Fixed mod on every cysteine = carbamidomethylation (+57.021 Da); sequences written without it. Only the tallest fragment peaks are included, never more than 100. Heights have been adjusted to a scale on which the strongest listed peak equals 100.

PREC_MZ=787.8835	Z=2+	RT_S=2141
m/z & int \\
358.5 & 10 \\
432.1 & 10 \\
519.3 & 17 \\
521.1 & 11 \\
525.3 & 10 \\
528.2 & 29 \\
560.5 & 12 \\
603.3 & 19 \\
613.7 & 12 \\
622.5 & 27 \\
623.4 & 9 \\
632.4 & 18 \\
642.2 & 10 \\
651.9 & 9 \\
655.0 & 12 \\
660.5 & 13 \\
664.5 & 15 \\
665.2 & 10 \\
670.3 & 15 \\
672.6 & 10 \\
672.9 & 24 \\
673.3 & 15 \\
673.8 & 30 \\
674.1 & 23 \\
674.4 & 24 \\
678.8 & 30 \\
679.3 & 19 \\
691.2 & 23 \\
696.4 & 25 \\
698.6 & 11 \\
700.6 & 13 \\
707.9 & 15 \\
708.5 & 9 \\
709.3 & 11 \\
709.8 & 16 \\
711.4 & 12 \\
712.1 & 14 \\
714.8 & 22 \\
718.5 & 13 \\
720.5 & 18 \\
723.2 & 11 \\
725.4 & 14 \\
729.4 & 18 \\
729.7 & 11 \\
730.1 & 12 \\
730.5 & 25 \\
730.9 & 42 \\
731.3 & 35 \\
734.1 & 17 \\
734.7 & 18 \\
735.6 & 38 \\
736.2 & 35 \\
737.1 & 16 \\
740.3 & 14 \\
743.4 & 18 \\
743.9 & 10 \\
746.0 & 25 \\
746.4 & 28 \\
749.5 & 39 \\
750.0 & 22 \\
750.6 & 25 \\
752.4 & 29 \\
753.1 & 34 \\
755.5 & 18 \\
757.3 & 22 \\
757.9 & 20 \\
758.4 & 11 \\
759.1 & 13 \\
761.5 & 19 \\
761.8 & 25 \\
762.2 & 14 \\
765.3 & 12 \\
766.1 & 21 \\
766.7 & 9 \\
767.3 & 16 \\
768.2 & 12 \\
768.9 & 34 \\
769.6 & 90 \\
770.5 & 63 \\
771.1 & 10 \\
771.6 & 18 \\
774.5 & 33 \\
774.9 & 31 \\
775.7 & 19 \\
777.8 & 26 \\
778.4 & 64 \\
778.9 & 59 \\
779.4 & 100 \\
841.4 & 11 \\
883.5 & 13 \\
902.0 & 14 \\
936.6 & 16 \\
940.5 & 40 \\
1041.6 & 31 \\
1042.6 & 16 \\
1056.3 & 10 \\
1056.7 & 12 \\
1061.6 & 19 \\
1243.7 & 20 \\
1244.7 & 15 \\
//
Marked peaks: y3 +QER (432.1), y4 +S (519.3), y5 +I (632.4), y6 +N (746.4), y7 +H (883.5), y8 +G (940.5), y9 +T (1041.6), y11 +SD (1243.7), b10 (1056.7), prec-H2O²⁺ (778.4), y9+i (1042.6), y11+i (1244.7)
Ranking:
1. AFLSDTGHNISQER | 99%
Formula: C66H103N21O24
Monoisotopic mass: 1573.7485 Da
Precursor mass error: +2.5 ppm
Explained intensity: 13%
Cleavages seen: 8 of 13
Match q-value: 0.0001
Neutral mass: 1573.752 Da
Residues the ladder does not order: A1-L3, S4-D5, Q12-R14

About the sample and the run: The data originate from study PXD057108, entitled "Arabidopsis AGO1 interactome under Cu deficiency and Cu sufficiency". Sample: Arabidopsis thaliana. Sample details: strain: Col-0; material: seedlings; time: 12 days growth; extract: Strep-Tactin affinity purification of TST-AGO1 complexes. Digestion protease: trypsin. These are CID spectra acquired on Orbitrap Fusion. Fragments were measured at unit resolution, so match them within 0.5 m/z.